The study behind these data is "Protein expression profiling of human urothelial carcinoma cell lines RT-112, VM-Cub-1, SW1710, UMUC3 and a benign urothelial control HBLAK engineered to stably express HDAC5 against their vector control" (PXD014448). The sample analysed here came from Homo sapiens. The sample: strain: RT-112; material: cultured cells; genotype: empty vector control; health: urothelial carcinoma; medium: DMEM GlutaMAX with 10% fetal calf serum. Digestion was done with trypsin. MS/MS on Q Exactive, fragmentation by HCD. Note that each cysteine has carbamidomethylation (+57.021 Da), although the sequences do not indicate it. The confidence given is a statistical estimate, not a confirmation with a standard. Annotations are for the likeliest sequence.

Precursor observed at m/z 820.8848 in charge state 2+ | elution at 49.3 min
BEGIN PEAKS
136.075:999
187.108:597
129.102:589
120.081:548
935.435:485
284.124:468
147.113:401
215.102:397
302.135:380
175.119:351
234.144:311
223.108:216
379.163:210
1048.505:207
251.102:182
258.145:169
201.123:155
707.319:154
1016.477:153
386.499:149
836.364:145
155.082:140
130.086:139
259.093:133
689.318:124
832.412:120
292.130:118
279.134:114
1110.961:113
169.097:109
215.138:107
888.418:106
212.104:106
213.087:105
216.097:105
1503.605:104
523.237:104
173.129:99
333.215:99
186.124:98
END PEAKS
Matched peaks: 136.075 = imm Y | 187.108 = a2 | 129.102 = y1-H2O | 935.435 = y9 | 284.124 = b3-H2O | 147.113 = y1 | 215.102 = b2 | 302.135 = b3 | 234.144 = y2 | 223.108 = int SY-CO | 379.163 = int SYQ | 1048.505 = y10 | 251.102 = int SY | 707.319 = y7 | 836.364 = y8 | 130.086 = y1-NH3 | 689.318 = b6-NH3 | 292.130 = int YQ | 333.215 = y3
Sequence: DVSYQIVEDGSDVSK
Est. probability: 0.99
Modified residues: none
Molecular formula: C69H109N17O29
Precursor mass error: -1.6 ppm
Explained intensity: 66%
Bonds covered: 9 of 14
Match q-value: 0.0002
Neutral mass: 1639.755 Da